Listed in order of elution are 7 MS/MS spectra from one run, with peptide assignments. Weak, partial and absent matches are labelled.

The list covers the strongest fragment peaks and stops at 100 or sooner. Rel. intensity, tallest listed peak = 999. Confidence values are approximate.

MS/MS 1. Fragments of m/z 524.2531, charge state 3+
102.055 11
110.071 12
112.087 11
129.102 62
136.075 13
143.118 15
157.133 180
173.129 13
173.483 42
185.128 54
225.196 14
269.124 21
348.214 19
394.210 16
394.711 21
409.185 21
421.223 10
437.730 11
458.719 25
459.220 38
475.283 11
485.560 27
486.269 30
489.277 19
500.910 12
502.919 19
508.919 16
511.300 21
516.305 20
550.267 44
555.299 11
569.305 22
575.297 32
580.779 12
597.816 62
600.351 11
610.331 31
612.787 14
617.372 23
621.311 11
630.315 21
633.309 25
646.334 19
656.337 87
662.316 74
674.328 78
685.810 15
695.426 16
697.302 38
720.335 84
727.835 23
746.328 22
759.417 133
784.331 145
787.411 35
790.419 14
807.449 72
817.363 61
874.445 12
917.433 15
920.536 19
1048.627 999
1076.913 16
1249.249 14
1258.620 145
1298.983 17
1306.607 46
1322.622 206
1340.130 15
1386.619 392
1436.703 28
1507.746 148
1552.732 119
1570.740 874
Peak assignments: none made
Shortlist: no peptide assigned

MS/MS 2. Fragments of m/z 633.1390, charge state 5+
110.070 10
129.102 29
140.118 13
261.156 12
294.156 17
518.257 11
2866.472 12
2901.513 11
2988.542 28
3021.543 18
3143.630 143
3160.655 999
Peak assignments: none made
Shortlist: no peptide assigned

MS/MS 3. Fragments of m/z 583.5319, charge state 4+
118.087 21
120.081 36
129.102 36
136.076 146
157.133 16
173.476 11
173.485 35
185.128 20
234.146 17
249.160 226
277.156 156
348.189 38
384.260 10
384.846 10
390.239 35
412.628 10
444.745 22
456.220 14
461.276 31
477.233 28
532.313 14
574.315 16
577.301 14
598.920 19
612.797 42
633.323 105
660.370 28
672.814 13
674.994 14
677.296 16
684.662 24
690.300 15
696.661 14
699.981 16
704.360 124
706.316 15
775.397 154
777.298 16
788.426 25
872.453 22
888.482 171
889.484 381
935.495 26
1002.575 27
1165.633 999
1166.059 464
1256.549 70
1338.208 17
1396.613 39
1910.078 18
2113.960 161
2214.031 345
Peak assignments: none made
Shortlist: unassigned

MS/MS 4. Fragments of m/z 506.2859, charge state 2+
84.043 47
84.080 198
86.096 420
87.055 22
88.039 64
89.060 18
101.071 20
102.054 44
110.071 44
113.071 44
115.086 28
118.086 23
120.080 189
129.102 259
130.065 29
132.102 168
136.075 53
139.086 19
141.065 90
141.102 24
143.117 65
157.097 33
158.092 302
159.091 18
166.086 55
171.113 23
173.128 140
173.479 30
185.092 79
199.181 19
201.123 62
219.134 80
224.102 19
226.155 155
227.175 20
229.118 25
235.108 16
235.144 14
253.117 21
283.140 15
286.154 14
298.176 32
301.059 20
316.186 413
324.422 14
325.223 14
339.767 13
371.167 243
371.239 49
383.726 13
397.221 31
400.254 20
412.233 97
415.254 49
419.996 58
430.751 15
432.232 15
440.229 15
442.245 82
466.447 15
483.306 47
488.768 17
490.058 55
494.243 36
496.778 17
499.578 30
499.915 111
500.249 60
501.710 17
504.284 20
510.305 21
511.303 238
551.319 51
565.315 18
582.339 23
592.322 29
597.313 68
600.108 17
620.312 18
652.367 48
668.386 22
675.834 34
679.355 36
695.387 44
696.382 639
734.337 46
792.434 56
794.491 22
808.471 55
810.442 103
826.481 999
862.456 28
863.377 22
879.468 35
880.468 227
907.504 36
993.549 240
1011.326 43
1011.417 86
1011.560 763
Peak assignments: 826.481 [y7]; 1011.560 [precursor]; 696.382 [b6]; 86.096 [imm. L/I]; 316.186 [y3]; 158.092 [a2]; 511.303 [PKWV internal]; 880.468 [b8]; 84.080 [imm. K-NH3]; 132.102 [y1]; 226.155 [PK internal]; 412.233 [PKW internal]; 219.134 [y2]; 185.092 [PS internal]; 597.313 [b5]; 201.123 [y2-H2O]; 808.471 [y7-H2O]; 415.254 [y4]; 695.387 [PKWVPS internal]; 679.355 [b6-NH3]; 157.097 [PS-CO internal]; 298.176 [y3-H2O]; 397.221 [b7 2+]; 862.456 [b8-H2O]; 87.055 [a1]; 668.386 [a6]; 159.091 [imm. W]; 283.140 [b3]; 286.154 [WV internal]
Shortlist:
- NAPKWVPSL - high

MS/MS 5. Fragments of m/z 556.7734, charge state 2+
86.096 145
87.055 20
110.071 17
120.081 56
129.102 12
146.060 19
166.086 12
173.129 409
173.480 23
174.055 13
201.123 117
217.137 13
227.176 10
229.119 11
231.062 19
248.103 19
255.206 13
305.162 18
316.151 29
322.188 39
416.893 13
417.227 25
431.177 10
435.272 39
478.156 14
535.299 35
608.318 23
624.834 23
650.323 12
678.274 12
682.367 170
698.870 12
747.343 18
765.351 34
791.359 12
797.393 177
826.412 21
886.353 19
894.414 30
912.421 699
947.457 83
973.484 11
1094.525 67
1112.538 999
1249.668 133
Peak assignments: 1112.538 [precursor]; 912.421 [y8]; 173.129 [a2]; 797.393 [y7]; 682.367 [y6]; 201.123 [b2]; 947.457 [b9]; 120.081 [imm. F]; 894.414 [y8-H2O]; 316.151 [b3]; 231.062 [DD internal]; 166.086 [y1]; 431.177 [b4]
Shortlist:
- TVDDAFARAF - high

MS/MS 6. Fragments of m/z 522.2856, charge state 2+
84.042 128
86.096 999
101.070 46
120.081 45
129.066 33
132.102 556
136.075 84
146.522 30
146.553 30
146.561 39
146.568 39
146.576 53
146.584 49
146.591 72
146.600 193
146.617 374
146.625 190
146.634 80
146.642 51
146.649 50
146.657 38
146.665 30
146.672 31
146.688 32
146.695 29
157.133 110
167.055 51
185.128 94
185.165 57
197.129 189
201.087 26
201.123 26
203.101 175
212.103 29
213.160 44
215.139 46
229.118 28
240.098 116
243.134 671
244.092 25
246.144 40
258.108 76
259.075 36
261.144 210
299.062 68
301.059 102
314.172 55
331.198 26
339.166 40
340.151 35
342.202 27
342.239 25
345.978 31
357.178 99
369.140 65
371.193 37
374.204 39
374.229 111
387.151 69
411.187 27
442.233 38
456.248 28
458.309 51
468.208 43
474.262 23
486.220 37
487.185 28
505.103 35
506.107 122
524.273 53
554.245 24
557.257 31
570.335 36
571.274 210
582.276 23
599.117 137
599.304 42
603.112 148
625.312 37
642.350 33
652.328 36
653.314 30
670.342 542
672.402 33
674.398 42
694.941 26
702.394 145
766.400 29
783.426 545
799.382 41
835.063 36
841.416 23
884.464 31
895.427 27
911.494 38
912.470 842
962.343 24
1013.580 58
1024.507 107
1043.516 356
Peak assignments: 86.096 [imm. L/I]; 912.470 [b8]; 243.134 [y2-H2O]; 132.102 [y1]; 783.426 [b7]; 670.342 [b6]; 571.274 [b5]; 261.144 [y2]; 240.098 [EQ-H2O internal]; 374.229 [y3]; 157.133 [a2]; 357.178 [QEV internal]; 185.128 [b2]; 258.108 [EQ internal]; 387.151 [EQE internal]; 369.140 [EQE-H2O internal]; 185.165 [VI-CO internal]; 314.172 [b3]; 101.070 [imm. Q]; 213.160 [VI internal]; 339.166 [QEV-H2O internal]; 442.233 [b4]; 371.193 [LEQ internal]; 486.220 [EQEV internal]; 652.328 [b6-H2O]; 642.350 [a6]; 653.314 [b6-NH3]; 766.400 [b7-NH3]; 229.118 [EV internal]; 342.202 [EVI internal]; 201.123 [EV-CO internal]; 554.245 [b5-NH3]
Shortlist:
- ALEQEVIEL - high

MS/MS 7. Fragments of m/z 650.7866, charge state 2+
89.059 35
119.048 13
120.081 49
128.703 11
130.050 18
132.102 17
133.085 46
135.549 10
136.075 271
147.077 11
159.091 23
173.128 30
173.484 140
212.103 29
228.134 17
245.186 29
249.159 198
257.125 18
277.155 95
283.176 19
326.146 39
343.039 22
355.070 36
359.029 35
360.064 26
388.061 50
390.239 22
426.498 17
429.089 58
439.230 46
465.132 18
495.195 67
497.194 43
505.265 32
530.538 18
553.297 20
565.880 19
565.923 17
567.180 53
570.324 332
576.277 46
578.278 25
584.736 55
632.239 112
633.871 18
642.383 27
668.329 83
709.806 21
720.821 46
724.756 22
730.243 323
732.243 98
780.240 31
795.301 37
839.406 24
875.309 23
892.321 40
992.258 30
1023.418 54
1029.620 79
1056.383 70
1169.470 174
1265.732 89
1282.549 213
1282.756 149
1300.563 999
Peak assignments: none made
Shortlist: no confident match

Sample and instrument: The sample was taken from Homo sapiens. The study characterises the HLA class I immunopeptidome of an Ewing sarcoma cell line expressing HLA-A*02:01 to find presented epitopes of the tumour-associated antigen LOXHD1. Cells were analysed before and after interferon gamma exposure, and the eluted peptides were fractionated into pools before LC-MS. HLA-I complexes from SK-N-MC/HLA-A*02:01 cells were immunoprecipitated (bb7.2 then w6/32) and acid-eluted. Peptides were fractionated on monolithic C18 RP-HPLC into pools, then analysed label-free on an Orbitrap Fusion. Conditions of this sample: run type: fraction series; strain: SK-N-MC expressing HLA-A*02:01; material: cells; health: Ewing sarcoma; treatment: untreated; extract: HLA class I peptides (bb7.2 immunoprecipitation); fraction: 5. The peptides were not produced by a protease digestion step. The peptides were measured on Orbitrap Fusion.